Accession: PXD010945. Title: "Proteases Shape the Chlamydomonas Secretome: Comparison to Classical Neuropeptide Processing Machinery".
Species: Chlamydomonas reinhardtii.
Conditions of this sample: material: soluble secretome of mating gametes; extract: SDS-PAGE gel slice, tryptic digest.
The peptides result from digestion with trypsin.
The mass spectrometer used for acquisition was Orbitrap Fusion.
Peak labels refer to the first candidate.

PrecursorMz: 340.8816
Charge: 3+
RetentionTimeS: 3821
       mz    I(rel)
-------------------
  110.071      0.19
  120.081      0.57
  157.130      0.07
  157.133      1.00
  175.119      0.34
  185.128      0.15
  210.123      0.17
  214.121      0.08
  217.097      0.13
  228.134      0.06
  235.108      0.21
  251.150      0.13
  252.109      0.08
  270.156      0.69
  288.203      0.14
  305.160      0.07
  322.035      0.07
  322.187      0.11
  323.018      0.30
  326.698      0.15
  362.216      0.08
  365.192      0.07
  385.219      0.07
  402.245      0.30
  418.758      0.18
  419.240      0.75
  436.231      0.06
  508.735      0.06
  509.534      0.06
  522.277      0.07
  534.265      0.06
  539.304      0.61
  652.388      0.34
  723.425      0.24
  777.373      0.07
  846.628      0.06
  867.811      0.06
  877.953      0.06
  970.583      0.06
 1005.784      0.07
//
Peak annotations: 175.119 y_1 +R; 288.203 y_2 +L; 402.245 y_3 +N; 539.304 y_4 +H; 270.156 y_4++; 652.388 y_5 +I; 326.698 y_5++; 723.425 y_6 +A; 362.216 y_6++; 418.758 y_7++ +L; 185.128 b_2 +AI; 385.219 y_3-NH3; 522.277 y_4-NH3; 157.133 a_2; 228.134 int(NL); 251.150 int(IH); 252.109 int(HN); 322.187 int(AIH); 365.192 int(IHN); 436.231 int(AIHN); 110.071 Imm-H
Interpretation: AILAIHNLR (0.99)
Modified residues: none
Calculated mass: 1019.6240 Da
Mass error: -1.0 ppm
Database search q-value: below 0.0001
From protein: Starch synthase catalytic domain-containing protein (CHLRE_04g215150v5, A0A2K3DTR9)
Location: 249-257
Order not shown by the fragments: A1-I2